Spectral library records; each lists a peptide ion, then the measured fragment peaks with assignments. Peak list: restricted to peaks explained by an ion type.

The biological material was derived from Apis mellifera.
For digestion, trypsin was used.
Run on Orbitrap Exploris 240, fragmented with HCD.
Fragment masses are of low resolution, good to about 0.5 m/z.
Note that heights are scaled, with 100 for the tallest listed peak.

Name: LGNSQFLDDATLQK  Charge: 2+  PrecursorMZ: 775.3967
129.19:76.1 [y1-H2O] 147.23:66.0 [y1] 171.18:82.8 [b2] 257.29:75.1 [a3] 285.25:100.0 [b3]
344.18:67.8 [a4] 372.28:95.2 [b4] 388.36:88.3 [y3] 489.31:74.9 [y4] 560.36:67.3 [y5]
675.43:71.1 [y6] 790.50:97.1 [y7] 903.52:86.3 [y8] 1050.62:93.0 [y9]
Match probability: 99%

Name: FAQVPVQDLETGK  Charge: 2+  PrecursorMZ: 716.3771
129.15:26.7 [y1-H2O] 147.23:32.1 [y1] 187.14:29.0 [y2-NH3] 191.17:28.3 [a2] 219.16:53.1 [b2]
305.22:23.4 [y3] 347.28:100.0 [b3] 446.30:43.6 [b4] 547.36:24.9 [y5] 986.65:97.2 [y9]
987.62:40.6 [y9 isotope]
Match probability: 99%

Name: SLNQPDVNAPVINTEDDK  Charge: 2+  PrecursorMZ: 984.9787
173.23:76.4 [a2] 201.17:51.1 [b2] 262.14:26.3 [y2] 315.26:38.6 [b3] 377.24:16.7 [y3]
425.30:13.6 [b4-H2O] 426.23:24.2 [b4-NH3] 443.24:34.0 [b4] 506.20:13.8 [y4] 607.35:36.4 [y5]
608.35:16.5 [y5 isotope] 704.34:19.6 [y6-NH3] 721.40:60.4 [y6] 722.43:13.5 [y6 isotope] 834.52:44.9 [y7]
835.47:10.9 [y7 isotope] 1030.63:100.0 [y9] 1031.59:37.5 [y9 isotope] 1101.62:27.0 [y10] 1215.70:27.1 [y11]
1216.61:12.8 [y11 isotope] 1314.74:14.1 [y12] 1526.92:49.8 [y14] 1527.90:33.0 [y14 isotope]
Match probability: 99%

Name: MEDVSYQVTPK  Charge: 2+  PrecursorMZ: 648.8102
129.11:38.2 [y1-H2O] 136.16:53.2 [imm. Y] 147.19:76.4 [y1] 233.11:68.4 [a2] 243.13:100.0 [b2-H2O]
244.26:58.4 [y2] 261.21:64.9 [b2] 345.22:31.8 [y3] 376.15:36.5 [b3]
Match probability: 99%